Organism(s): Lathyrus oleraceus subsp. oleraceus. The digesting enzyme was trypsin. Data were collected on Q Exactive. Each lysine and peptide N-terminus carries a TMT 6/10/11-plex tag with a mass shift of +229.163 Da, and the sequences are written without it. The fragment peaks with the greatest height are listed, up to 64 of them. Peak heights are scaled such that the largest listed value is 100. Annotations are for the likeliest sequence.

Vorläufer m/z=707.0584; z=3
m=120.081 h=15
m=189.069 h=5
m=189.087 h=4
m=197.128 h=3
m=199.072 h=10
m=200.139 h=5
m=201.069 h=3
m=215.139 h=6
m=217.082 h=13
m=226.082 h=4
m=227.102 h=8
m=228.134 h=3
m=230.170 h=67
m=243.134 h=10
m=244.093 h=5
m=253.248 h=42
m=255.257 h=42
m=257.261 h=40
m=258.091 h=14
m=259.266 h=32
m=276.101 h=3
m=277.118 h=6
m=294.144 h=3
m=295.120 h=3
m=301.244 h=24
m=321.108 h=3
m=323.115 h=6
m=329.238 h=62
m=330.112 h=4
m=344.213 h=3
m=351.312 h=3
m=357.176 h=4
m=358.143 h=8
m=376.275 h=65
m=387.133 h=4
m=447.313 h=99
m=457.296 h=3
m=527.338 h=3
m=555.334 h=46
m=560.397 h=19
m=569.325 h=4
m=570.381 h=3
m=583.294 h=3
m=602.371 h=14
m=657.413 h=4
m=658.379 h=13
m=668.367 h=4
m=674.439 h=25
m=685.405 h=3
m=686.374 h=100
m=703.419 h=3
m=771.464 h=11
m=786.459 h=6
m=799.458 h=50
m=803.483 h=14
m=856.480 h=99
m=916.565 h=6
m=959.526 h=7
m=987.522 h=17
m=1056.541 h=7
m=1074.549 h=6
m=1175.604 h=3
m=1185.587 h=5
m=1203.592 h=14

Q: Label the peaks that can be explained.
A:
- int(GM), 189.069
- int(SE-CO), 189.087
- int(SE-H2O), 199.072
- int(NL-CO), 200.139
- int(EL-CO), 215.139
- int(SE), 217.082
- int(EN-H2O), 226.082
- int(PE), 227.102
- int(NL), 228.134
- whole tag, 230.170
- int(EL), 243.134
- int(EN), 244.093
- int(GMS-H2O), 258.091
- int(GMS), 276.101
- a1, 301.244
- b1, 329.238
- int(LEN), 357.176
- int(PEM), 358.143
- y1, 376.275
- y2, 447.313
- a3, 527.338
- b3, 555.334
- y3, 560.397
- y4-NH3, 657.413
- a4, 658.379
- b4-H2O, 668.367
- y4, 674.439
- b4, 686.374
- a5, 771.464
- y5-NH3, 786.459
- b5, 799.458
- y5, 803.483
- b6, 856.480
- y6, 916.565
- a7, 959.526
- b7, 987.522
- b8-H2O, 1056.541
- b8, 1074.549
- a9, 1175.604
- b9-H2O, 1185.587
- b9, 1203.592

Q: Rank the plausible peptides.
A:
  VPEMIGMSELENLAK: confident, 99%

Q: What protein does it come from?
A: Oil body-associated protein 2A (KIW84_015179, A0A9D5BQ22, Pisum sativum), residues 134 to 148.

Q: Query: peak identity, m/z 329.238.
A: The identity of the m/z 329.238 peak is b1: the first residue (V), charge 1+.

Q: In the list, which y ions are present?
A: y1, y2, y3, y4, y5 and y6.

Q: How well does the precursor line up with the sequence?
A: Since the calculated m/z is 707.0563, the error works out to +3.0 ppm.